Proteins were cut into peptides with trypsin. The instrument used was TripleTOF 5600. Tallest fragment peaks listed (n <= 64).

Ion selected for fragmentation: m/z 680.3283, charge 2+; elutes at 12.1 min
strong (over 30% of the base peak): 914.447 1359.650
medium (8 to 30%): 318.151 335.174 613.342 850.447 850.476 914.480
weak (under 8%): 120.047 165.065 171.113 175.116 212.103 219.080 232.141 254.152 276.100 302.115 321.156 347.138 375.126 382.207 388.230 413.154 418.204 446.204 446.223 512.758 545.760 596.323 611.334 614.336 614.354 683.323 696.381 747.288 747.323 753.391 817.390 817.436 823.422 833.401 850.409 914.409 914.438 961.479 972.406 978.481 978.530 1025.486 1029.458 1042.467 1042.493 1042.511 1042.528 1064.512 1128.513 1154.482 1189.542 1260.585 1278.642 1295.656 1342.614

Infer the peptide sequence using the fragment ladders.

Taking the precursor at m/z 680.3283 with its charge of 2+, we get a neutral mass of 1358.642 Da.

With water plus a proton (19.018) as the starting point, the y ladder from the C-terminus reads:
y1 175.116: +156.098 = R
y2 232.141: +57.025 = G
y? 388.230: +156.089 = possibly R, or G + V
y? 613.342: +225.112 = possibly P + Q
y? 817.390: +204.048 = possibly G + M(+15.99)
y? 914.447: +97.057 = P
y? 1042.511: +128.064 = Q
y? 1189.542: +147.031 = M(+15.99)
y? 1260.585: +71.043 = A
Final y -> MH+: 99.06 = V

We read the b series from the N-terminus, starting from a proton (1.007):
b2 171.113: +170.106 = possibly A + V, or G + L/I
b3 318.151: +147.038 = M(+15.99)
b4 446.204: +128.053 = Q
b? 747.323: +301.119 = possibly D + W
b? 1029.458: +282.135 = a stretch that the mass alone does not identify
b? 1128.513: +99.055 = V
End of the b ladder to MH+ - H2O: 213.13 = possibly G + R, or N + V

From b 1029.458, y 388.230 and the neutral mass: 57.03 = G

Partial sequence: VAM(+15.99)QP[204.048][225.112]GVGR.

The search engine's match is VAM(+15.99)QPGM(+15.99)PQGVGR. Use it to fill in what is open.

204.048 Da is GM(+15.99), whose residues add up to 204.057.
225.112 Da is PQ, whose residues add up to 225.111.
Its calculated mass is 1358.643 Da, and the precursor gives 1358.642.

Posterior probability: 99%
Peak labels: 171.113 b(2) | 175.116 y(1) | 232.141 y(2) | 254.152 b(3)-CH4SO | 302.115 int(PGM(+15.99)) | 318.151 b(3) | 347.138 int(AM(+15.99)Q) | 382.207 b(4)-CH4SO | 388.230 y(4) | 446.204 b(4) | 596.323 y(6)-NH3 | 613.342 y(6) | 683.323 b(7)-CH4SO | 696.381 y(7)-CH4SO | 747.323 b(7) | 817.390 y(8) | 914.447 y(9) | 1025.486 y(10)-NH3 | 1029.458 b(10) | 1042.511 y(10) | 1128.513 b(11) | 1189.542 y(11) | 1260.585 y(12) | 1359.650 precursor